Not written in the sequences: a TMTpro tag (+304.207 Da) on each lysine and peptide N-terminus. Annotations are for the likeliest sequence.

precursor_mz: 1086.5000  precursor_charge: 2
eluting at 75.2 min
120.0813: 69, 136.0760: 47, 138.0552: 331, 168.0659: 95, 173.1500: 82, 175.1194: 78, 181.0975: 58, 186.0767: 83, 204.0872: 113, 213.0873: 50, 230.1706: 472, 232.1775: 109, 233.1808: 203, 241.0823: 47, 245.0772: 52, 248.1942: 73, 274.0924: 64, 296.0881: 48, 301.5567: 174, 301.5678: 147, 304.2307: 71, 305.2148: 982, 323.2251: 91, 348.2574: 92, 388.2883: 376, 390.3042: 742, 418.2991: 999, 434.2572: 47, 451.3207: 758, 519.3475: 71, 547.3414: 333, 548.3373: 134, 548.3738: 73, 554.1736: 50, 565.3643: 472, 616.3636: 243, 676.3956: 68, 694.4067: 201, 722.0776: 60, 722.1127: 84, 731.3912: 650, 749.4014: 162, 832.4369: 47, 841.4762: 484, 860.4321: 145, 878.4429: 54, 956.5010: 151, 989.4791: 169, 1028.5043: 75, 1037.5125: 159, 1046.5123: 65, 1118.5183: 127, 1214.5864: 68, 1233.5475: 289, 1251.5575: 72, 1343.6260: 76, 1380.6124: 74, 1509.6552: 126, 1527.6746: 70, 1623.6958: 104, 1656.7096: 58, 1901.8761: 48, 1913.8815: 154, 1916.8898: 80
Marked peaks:
- 451.3207: y1
- 565.3643: y2
- 694.4067: y3
- 841.4762: y4
- 956.5010: y5
- 1214.5864: y7
- 1343.6260: y8
- 418.2991: b1
- 547.3414: b2
- 548.3373: y2-NH3
- 676.3956: y3-H2O
- 1527.6746: y10-H3PO4
- 1656.7096: y11-H3PO4
- 616.3636: b3-H3PO4
- 731.3912: b4-H3PO4
- 860.4321: b5-H3PO4
- 989.4791: b6-H3PO4
- 1118.5183: b7-H3PO4
- 1233.5475: b8-H3PO4
- 1380.6124: b9-H3PO4
- 1509.6552: b10-H3PO4
- 1623.6958: b11-H3PO4
- 390.3042: a1
- 519.3475: a2
- 1037.5125: p-H3PO4 2+
- 245.0772: DE internal
- 120.0813: imm F
- 305.2148: tag ion
Sequences that fit:
1) IES[Phospho]DEEEDFENK (very strong)
Chemical formula: C77[13C]14H141N16[15N]4O38P
Monoisotopic mass: 2170.9804 Da
Mass error: +2.3 ppm
Bond coverage: 9 of 11
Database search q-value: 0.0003
Protein match: Remodeling and spacing factor 1 (Rsf1, E9PWW9)
Position in protein: 1345-1356
Protein's organism: Mus musculus
Neutral mass: 2170.985 Da
Residues whose order the peaks leave open: S3-D4

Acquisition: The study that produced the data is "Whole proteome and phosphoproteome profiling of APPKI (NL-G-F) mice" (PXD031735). Organism: Mus musculus. Recorded for this sample: material: brain. The digesting enzyme was trypsin. Run on Q Exactive HF, fragmented with HCD.